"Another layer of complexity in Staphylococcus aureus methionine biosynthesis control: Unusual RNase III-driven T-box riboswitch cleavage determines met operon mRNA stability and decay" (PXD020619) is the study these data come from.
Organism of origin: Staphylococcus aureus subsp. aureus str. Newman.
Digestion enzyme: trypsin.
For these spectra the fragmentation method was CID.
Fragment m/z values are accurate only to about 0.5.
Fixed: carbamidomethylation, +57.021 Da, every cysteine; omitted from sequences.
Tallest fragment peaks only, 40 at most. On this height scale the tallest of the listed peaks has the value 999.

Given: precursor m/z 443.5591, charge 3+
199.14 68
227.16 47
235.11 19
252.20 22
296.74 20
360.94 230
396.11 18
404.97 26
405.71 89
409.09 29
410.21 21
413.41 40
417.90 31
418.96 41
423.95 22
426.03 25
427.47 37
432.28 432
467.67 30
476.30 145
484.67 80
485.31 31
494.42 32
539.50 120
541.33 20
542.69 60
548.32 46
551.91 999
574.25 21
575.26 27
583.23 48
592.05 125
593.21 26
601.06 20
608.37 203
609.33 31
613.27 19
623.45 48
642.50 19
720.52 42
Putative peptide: NHKDNPFDLTK
Probability: 99%
Molecular formula: C58H89N17O19
Precursor mass error: +2.6 ppm
Explained intensity: 29%
Backbone bonds with an ion: 9 of 10
Observed mass: 1327.655 Da
Order not shown by the fragments: K3-D4
Interpreted peaks:
199.14 68 ?
227.16 47 ?
235.11 19 ?
252.20 22 b2
296.74 20 ?
360.94 230 y6++
396.11 18 ?
404.97 26 ?
405.71 89 y10+++
409.09 29 ?
410.21 21 ?
413.41 40 ?
417.90 31 y7++
418.96 41 ?
423.95 22 ?
426.03 25 ?
427.47 37 b7++
432.28 432 ?
467.67 30 ?
476.30 145 y4
484.67 80 b8++
485.31 31 ?
494.42 32 ?
539.50 120 y9++
541.33 20 b9++
542.69 60 ?
548.32 46 ?
551.91 999 ?
574.25 21 ?
575.26 27 ?
583.23 48 ?
592.05 125 b10++
593.21 26 ?
601.06 20 ?
608.37 203 ?
609.33 31 ?
613.27 19 ?
623.45 48 y5
642.50 19 ?
720.52 42 y6